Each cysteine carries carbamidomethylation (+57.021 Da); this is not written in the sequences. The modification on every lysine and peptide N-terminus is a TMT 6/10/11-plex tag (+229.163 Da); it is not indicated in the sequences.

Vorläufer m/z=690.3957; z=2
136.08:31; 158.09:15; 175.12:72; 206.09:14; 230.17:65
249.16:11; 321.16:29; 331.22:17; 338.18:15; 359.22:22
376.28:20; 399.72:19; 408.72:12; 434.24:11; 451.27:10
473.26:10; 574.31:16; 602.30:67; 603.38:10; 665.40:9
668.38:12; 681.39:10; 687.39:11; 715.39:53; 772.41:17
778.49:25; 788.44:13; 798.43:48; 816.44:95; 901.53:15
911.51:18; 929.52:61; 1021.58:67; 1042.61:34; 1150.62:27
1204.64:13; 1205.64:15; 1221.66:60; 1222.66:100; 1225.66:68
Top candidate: EGGELTLLYR
Confidence in the match: very high
Elemental formula: C59[13C]4H103N14[15N]O19
Theoretical neutral mass: 1378.7659 Da
Backbone bonds with an ion: 8 of 9
From protein: Oxidoreductase FAD/NAD(P)-binding domain protein (Dhaf_4015, B8FT09)
Location: 63-72
Species: Desulfitobacterium hafniense
Measured neutral mass: 1378.777 Da
Fragment matches: {"816.44": "b6", "175.12": "y1", "1021.58": "y9", "602.30": "b4", "230.17": "intact tag", "929.52": "b7", "715.39": "b5", "798.43": "b6-H2O", "1042.61": "b8", "136.08": "Imm-Y", "321.16": "y2-NH3", "778.49": "y6", "359.22": "b1", "911.51": "b7-H2O", "331.22": "a1", "574.31": "a4", "338.18": "y2", "901.53": "a7", "158.09": "y1-NH3", "788.44": "a6", "687.39": "a5", "434.24": "y3-NH3", "681.39": "prec-H2O^2", "473.26": "b3", "451.27": "y3", "665.40": "y5"}

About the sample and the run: The sample was prepared from Desulfitobacterium hafniense DCB-2. Recorded for this sample: strain: DCB-2; material: cells; extract: OFF-Gel peptide fraction; fraction: 02. Protein digestion was performed with trypsin. These are HCD spectra acquired on Orbitrap Fusion Lumos.